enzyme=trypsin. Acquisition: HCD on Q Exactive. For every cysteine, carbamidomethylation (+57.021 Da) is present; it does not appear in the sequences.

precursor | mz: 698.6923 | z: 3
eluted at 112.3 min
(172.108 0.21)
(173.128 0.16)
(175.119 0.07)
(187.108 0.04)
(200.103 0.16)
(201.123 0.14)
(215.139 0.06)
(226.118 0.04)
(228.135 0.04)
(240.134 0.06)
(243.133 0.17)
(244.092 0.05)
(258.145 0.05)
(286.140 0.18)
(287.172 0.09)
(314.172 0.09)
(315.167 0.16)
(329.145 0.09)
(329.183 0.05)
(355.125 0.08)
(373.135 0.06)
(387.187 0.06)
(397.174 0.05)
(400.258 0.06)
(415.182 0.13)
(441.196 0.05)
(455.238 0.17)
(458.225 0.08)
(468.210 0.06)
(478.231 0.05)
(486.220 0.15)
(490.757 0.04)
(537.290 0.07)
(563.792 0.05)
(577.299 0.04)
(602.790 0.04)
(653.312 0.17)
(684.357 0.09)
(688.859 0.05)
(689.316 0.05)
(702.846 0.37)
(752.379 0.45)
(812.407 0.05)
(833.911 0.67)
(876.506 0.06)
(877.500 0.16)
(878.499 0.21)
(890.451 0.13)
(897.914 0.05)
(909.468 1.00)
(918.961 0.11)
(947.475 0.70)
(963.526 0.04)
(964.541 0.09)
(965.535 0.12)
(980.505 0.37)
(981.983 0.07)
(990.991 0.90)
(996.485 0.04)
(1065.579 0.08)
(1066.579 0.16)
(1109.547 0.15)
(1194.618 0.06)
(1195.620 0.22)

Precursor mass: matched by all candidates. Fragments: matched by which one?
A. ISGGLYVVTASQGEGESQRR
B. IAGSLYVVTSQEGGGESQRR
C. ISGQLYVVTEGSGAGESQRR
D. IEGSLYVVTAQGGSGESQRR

A, which is ISGGLYVVTASQGEGESQRR. Compare the matched b and y ions: 13 for A, 3 for B, 6 for C and 4 for D.

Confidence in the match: 99%
Fragment ions: 990.99 y19^2+, 947.48 y18^2+, 833.91 y15^2+, 752.38 y14^2+, 702.85 y13^2+, 653.31 y12^2+, 315.17 b4, 173.13 a2, 201.12 b2, 890.45 y16^2+, 918.96 y17^2+, 287.17 a4, 175.12 y1, 981.98 y19-18^2+, 373.14 internal GEGE, 240.13 b3-18, 244.09 internal GEG, 258.15 b3, 602.79 y11^2+, 228.14 internal GGL